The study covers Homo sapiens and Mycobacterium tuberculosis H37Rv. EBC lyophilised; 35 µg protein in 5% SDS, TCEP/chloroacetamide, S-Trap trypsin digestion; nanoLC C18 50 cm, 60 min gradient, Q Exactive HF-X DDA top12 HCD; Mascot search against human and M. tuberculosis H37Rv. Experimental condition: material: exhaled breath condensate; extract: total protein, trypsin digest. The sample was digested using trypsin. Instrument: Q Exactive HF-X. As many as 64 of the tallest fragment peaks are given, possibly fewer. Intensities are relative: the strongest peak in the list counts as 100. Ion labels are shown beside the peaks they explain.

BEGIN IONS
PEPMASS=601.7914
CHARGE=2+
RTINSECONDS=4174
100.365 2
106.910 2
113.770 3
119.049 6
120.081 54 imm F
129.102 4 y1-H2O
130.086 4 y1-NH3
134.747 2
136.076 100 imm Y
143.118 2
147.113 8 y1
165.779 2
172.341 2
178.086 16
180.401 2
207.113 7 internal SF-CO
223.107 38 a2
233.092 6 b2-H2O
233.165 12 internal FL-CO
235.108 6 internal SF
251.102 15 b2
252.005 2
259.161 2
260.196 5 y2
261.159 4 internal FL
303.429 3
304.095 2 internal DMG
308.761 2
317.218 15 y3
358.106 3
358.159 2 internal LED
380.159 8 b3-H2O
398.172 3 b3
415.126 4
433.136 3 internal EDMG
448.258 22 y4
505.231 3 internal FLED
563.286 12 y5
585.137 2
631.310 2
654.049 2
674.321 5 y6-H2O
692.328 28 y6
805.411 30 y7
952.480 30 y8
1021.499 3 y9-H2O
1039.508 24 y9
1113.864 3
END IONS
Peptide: YSFLEDMGLK
Assignment confidence: almost certain, 99%
Elemental formula: C55H83N11O17S
Calculated mass: 1201.5689 Da
From protein: Alpha-2-macroglobulin (A2M, P01023)
Location: 667-676
Protein's organism: Homo sapiens
Residues the ladder does not order: none